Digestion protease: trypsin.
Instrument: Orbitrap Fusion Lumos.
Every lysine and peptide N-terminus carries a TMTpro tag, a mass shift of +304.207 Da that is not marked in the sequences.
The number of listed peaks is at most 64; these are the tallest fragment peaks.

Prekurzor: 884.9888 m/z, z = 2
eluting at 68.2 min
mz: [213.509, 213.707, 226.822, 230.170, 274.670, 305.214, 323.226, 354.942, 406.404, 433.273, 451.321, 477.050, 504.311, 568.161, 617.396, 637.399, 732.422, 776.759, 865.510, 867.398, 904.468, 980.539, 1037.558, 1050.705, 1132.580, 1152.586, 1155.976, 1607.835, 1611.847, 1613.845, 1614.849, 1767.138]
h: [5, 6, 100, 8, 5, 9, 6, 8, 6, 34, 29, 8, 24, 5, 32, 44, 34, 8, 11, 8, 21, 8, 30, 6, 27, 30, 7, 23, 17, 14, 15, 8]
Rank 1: QAIN(+0.98)GDLDWK
P(correct): 99%
Runners-up: none close
Molecular formula: C67[13C]14H127N15[15N]4O24; Calculated monoisotopic mass: 1767.9652 Da; Mass error: -1.2 ppm; Bond coverage: 8 of 9; Neutral mass: 1767.963 Da; Order not shown by the fragments: L7-D8
Peak annotations:
637.399,y_2
433.273,b_1
732.422,b_4
617.396,b_3
1152.586,y_7
1037.558,y_6
451.321,y_1
1132.580,b_8
504.311,b_2
904.468,b_6
865.510,y_4
305.214,intact tag
980.539,y_5